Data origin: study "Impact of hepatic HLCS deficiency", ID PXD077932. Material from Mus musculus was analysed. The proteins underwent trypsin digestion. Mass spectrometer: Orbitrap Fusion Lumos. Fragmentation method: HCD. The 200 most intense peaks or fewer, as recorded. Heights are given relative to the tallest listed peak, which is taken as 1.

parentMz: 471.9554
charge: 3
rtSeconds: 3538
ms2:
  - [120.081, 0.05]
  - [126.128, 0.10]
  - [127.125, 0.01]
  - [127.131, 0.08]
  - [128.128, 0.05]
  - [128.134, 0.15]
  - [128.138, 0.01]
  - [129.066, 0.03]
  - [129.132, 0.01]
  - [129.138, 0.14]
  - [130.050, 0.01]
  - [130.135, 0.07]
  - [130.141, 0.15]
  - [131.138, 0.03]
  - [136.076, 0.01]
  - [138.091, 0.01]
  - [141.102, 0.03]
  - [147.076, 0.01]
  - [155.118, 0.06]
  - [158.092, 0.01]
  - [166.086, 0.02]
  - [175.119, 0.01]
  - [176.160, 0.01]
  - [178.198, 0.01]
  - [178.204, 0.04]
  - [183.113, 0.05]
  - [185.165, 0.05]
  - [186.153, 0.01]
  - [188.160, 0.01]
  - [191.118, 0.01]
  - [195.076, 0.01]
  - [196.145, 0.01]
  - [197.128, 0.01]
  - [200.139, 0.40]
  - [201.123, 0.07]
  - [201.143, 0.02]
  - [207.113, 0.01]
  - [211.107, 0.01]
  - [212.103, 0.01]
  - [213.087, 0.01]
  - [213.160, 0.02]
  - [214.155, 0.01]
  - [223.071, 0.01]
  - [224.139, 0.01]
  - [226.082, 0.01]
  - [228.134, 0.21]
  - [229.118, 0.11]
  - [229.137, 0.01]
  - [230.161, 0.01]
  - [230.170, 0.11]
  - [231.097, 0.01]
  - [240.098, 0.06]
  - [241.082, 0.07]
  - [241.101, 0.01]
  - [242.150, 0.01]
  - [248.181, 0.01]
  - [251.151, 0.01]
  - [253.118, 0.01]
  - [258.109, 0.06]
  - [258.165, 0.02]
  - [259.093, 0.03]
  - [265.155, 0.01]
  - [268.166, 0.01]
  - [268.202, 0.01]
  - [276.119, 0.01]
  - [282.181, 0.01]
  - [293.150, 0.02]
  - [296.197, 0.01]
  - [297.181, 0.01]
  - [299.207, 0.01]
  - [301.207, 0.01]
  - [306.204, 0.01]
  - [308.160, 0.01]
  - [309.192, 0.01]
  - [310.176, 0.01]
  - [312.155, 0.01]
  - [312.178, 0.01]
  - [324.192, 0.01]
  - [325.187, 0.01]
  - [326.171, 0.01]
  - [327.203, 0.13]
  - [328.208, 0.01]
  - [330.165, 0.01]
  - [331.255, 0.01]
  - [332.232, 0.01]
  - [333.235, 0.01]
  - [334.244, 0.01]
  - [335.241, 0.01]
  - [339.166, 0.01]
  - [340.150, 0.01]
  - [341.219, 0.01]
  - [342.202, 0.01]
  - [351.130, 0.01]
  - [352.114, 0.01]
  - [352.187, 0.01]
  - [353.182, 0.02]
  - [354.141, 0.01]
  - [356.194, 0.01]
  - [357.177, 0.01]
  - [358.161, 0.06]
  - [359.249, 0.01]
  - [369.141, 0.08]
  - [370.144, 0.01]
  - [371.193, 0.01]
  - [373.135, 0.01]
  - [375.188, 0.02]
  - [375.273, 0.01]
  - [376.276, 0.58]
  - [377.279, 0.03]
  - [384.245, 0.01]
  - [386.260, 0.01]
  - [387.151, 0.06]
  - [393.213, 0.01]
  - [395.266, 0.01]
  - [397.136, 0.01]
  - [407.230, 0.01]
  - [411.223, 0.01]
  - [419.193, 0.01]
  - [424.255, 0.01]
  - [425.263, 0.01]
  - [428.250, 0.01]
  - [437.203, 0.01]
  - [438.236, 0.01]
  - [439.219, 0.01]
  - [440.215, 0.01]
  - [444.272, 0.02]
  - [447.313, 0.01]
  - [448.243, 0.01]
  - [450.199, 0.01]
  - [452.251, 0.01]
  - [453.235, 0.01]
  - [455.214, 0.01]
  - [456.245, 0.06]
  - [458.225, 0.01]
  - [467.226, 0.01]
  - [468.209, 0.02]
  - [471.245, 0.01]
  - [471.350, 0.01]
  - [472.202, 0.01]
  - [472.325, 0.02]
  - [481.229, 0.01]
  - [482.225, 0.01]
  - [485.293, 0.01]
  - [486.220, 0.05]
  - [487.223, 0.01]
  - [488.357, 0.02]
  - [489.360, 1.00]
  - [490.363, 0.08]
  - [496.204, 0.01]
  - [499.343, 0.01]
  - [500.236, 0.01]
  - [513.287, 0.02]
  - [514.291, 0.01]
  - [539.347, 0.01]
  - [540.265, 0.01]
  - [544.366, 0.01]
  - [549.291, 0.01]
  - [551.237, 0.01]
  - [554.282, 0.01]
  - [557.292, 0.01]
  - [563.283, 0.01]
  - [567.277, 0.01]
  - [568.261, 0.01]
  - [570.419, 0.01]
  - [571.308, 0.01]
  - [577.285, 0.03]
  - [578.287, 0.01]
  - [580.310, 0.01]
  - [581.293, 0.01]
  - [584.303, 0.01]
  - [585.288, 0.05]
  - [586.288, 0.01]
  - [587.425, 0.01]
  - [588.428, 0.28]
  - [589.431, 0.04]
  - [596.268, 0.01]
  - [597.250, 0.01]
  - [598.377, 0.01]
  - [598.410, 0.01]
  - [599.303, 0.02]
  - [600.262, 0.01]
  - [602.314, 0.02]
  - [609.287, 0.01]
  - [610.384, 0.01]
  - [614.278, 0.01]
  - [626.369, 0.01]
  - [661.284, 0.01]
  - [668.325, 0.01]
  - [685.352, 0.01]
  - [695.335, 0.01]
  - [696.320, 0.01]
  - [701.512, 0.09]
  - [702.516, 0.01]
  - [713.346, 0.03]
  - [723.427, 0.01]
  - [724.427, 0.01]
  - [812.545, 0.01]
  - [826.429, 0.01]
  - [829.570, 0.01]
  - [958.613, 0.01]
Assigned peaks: 126.128 is reporter ion; 127.125 is reporter ion; 127.131 is reporter ion; 128.128 is reporter ion; 128.134 is reporter ion; 128.138 is reporter ion; 129.132 is reporter ion; 129.138 is reporter ion; 130.135 is reporter ion; 130.141 is reporter ion; 131.138 is reporter ion; 185.165 is internal IV-CO; 200.139 is a2; 201.123 is internal VE-CO; 201.143 is a2 iso1; 211.107 is b2-NH3; 213.160 is internal IV; 214.155 is internal QL-CO; 228.134 is b2; 229.118 is internal VE; 229.137 is b2 iso1; 230.170 is cleaved tag; 231.097 is internal EE-CO; 240.098 is internal EQ-H2O; 241.082 is internal EE-H2O; 241.101 is internal EQ-H2O iso1; 242.150 is internal QL; 258.109 is internal EQ; 259.093 is internal EE; 299.207 is a3; 309.192 is b3-H2O; 310.176 is b3-NH3; 324.192 is internal IVE-H2O; 327.203 is b3; 328.208 is b3 iso1; 340.150 is internal VEE-H2O; 341.219 is internal QLV; 342.202 is internal IVE; 353.182 is internal EQL-H2O; 358.161 is internal VEE; 359.249 is y1-NH3; 369.141 is internal EEQ-H2O; 370.144 is internal EEQ-H2O iso1; 371.193 is internal EQL; 376.276 is y1; 377.279 is y1 iso1; 387.151 is internal EEQ; 428.250 is a4; 438.236 is b4-H2O; 439.219 is b4-NH3; 456.245 is b4; 471.245 is internal IVEE; 471.350 is y2-H2O; 486.220 is internal VEEQ; 487.223 is internal VEEQ iso1; 489.360 is y2; 490.363 is y2 iso1; 500.236 is internal EEQL; 557.292 is a5; 567.277 is b5-H2O; 568.261 is b5-NH3; 570.419 is y3-H2O; 585.288 is b5; 586.288 is b5 iso1; 588.428 is y3; 589.431 is y3 iso1; 685.352 is a6; 695.335 is b6-H2O; 696.320 is b6-NH3; 701.512 is y4; 702.516 is y4 iso1; 713.346 is b6; 812.545 is y5-NH3; 826.429 is b7; 829.570 is y5; 958.613 is y6
Shortlist:
  NIVEEQLVLK[TMT6plex] (0.99)
Elemental formula: C61[13C]4H113N14[15N]O19
Theoretical neutral mass: 1412.8442 Da
Mass error: +0.1 ppm
Organism: Mus musculus
Observed mass: 1412.844 Da